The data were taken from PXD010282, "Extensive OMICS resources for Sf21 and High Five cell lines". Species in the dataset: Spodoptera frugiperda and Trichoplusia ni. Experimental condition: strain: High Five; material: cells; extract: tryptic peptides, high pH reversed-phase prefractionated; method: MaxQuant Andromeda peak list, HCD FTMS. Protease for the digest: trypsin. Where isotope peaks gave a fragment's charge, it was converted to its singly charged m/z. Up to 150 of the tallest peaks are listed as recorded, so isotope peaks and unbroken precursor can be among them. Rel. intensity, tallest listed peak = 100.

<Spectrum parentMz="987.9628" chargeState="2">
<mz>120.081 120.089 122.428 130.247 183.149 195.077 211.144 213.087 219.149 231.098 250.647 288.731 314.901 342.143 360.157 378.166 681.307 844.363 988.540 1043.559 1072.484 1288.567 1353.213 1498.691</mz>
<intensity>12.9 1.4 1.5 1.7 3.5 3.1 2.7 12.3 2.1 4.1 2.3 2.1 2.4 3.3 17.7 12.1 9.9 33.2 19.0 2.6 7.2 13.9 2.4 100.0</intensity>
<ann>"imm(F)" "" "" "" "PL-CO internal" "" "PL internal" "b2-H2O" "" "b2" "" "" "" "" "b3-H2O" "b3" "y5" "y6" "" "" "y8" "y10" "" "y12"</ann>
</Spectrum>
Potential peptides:
- ETFVPLTDIDYPYMRD	0.90
Intensity explained: 84%; Bonds covered: 7 of 15; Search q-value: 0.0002; Protein match: Multifunctional fusion protein (LOC113493698, A0A7E5VGP8); Neutral mass: 1973.911 Da; Residues whose order the peaks leave open: E1-T2, P5-L6, T7-D8, I9-D10, P12-D16